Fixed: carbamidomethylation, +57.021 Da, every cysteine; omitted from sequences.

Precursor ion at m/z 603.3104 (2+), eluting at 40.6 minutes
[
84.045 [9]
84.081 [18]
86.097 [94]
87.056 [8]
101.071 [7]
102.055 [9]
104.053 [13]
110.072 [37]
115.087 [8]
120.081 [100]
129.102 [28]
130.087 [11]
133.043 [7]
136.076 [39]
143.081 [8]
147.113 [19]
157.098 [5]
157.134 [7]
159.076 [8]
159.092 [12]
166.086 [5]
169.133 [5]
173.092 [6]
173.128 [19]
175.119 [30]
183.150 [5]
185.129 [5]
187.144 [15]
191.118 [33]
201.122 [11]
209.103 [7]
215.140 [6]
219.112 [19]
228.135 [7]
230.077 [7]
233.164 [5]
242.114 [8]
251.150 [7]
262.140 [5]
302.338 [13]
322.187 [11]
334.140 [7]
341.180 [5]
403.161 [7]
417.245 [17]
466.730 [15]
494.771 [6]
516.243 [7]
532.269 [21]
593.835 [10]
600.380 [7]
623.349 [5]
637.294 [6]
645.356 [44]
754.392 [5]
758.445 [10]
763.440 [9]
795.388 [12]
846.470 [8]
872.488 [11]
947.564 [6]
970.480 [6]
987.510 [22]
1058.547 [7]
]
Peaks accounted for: 175.119 y(1) | 417.245 y(3) | 532.269 y(4) | 645.356 y(5) | 758.445 y(6) | 872.488 y(7) | 987.510 y(8) | 1058.547 y(9) | 219.112 b(2) | 334.140 b(3) | 970.480 y(8)-NH3 | 191.118 a(2) | 228.135 internal NI | 230.077 internal DN | 84.045 E-H2O immonium | 86.097 L/I immonium | 87.056 N immonium | 102.055 E immonium | 120.081 F immonium
Call: FADNILDIER
Certainty: 0.99
Close rivals: nothing close
PTMs: none
Calculated mass: 1204.6088 Da
Precursor mass error: -2.1 ppm
Bond coverage: 8 of 9
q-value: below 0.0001
Protein match: Uncharacterized protein (QR46_1254, A0A132NYI6)
Residues the ladder does not order: I8-E9

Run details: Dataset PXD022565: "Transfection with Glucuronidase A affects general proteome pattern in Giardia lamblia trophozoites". The sample under study is from Giardia duodenalis assemblage B. Experimental condition: strain: WBC6; material: trophozoites; genotype: wild type (untransfected); medium: modified TYI-S-33. enzyme=trypsin. These are HCD spectra acquired on Q Exactive HF.